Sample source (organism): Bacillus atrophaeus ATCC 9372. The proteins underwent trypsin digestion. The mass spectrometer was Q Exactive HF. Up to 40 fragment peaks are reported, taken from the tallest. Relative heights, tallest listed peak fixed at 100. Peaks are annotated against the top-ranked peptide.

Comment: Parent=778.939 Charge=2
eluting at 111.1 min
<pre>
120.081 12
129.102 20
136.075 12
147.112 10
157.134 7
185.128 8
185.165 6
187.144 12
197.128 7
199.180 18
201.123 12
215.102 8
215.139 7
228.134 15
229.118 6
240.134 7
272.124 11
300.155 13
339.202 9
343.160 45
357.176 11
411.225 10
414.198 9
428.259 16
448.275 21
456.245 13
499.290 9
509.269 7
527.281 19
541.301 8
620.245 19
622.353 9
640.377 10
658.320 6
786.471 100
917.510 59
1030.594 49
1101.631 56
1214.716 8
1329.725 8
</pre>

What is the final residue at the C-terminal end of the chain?
It is lysine (K).

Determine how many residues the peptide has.
16 amino acid residues.

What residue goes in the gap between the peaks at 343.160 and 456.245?
Gap: 113.085 | Match: leucine or isoleucine (L/I) | Residue mass: 113.084

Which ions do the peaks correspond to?
129.102: y1-H2O
147.112: y1
157.134: internal IA-CO
185.128: internal IA
201.123: internal VT
215.102: internal VD
228.134: b3
229.118: internal DI
240.134: internal PAA
272.124: internal GVD
300.155: internal DIA
339.202: internal PAAV
343.160: b4
448.275: y4
456.245: b5
499.290: a6
509.269: b6-H2O
527.281: b6
622.353: b7-H2O
786.471: y8
917.510: y9
1030.594: y10
1101.631: y11
1214.716: y12

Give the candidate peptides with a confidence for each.
AGVDIALMPAAVTSLK, confident

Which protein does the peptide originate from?
beta-N-acetylhexosaminidase (BATR1942_19470, A0ABM5M3L6), residues 341 to 356.